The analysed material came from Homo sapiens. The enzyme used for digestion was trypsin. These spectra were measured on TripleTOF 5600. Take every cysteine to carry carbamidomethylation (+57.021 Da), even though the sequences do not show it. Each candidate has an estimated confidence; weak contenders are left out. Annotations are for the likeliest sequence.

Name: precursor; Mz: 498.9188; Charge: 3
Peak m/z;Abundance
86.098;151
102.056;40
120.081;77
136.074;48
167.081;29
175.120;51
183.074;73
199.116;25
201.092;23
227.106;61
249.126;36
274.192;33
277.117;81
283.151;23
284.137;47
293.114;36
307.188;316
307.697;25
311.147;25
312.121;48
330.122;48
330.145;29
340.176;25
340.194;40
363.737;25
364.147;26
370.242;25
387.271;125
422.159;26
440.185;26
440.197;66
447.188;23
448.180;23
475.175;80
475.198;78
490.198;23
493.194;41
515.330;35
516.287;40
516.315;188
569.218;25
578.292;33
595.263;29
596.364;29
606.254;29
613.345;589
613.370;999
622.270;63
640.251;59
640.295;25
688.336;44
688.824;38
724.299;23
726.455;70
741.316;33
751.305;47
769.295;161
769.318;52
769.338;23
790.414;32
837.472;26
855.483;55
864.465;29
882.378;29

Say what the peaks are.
[(175.12, "y1"), (274.19, "y2"), (387.27, "y3"), (516.32, "y4"), (613.37, "y5"), (307.19, "y5^2"), (726.46, "y6"), (855.48, "y7"), (493.19, "b4"), (640.25, "b5"), (769.30, "b6"), (882.38, "b7"), (370.24, "y3-17"), (837.47, "y7-18"), (183.07, "b2-18"), (312.12, "b3-18"), (475.18, "b4-18"), (751.31, "b6-18"), (102.06, "a1"), (249.13, "internal FE-28"), (277.12, "internal FE"), (293.11, "internal EY"), (440.19, "internal EYF"), (86.10, "immonium L/I"), (120.08, "immonium F"), (136.07, "immonium Y")]

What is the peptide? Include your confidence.
- EAEYFELPELVR (0.99)